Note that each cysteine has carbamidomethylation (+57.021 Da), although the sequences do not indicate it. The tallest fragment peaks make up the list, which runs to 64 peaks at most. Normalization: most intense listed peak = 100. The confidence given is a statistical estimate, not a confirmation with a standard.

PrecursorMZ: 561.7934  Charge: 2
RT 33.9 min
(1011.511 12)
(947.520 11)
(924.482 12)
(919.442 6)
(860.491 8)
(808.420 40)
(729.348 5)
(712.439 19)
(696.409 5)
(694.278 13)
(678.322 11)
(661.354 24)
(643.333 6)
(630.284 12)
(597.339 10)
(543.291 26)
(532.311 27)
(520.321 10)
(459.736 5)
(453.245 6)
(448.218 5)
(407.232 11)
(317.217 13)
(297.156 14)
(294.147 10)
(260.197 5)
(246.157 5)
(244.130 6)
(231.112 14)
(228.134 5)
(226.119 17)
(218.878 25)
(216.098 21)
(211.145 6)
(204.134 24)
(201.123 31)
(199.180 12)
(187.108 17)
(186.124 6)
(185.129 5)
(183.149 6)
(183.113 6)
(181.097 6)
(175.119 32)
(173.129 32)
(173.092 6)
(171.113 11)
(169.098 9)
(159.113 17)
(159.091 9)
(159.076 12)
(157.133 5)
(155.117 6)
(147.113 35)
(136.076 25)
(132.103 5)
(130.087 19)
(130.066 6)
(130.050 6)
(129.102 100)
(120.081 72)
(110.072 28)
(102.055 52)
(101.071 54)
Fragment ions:
mz,ion
147.113,y1 +K
204.134,y2 +G
317.217,y3 +L
532.311,y6 +GSA
661.354,y7 +E
808.420,y8 +F
187.108,b2 +VS
919.442,b9
129.102,y1-H2O
130.087,y1-NH3
186.124,y2-H2O
643.333,y7-H2O
459.736,y9-H2O^2+
169.098,b2-H2O
297.156,b3-H2O
630.284,b6-H2O
159.113,a2
216.098,internal GSA
101.071,Imm-Q
102.055,Imm-E
120.081,Imm-F
Match: VSQFEGSALGK (99%)
Mods: none
Calculated monoisotopic mass: 1121.5717 Da
Precursor error: +0.5 ppm
Cleavages seen: 7 of 10
Source protein: Apolipoprotein A-I (APOA1, P02647)
Protein positions: 54-64
Organism: Homo sapiens
Measured neutral mass: 1121.572 Da

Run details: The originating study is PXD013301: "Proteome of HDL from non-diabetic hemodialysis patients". The material is from Homo sapiens. Conditions of this sample: material: HDL from plasma; clinical group: healthy control (potential kidney donor). Proteins were proteolysed with trypsin. The mass spectrometer used for acquisition was Q Exactive.